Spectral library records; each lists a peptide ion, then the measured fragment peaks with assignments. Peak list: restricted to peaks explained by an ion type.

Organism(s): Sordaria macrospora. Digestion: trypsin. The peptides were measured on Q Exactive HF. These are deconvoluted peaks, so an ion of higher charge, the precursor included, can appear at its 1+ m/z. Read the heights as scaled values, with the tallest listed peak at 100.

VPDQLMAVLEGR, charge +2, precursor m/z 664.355
169.135 30.65 "a2"
175.119 37.20 "y1"
185.093 11.12 "int PD-CO"
197.128 10.66 "b2"
213.087 58.89 "int PD"
232.141 71.88 "y2"
312.153 10.37 "b3"
341.147 81.89 "int PDQ"
361.182 15.40 "y3"
440.213 17.71 "b4"
454.231 17.61 "int PDQL"
474.271 29.64 "y4"
573.338 18.74 "y5"
644.380 59.27 "y6"
775.413 100.00 "y7"
888.494 45.38 "y8"
1016.565 15.53 "y9"
1131.567 18.26 "y10"
Reliability: high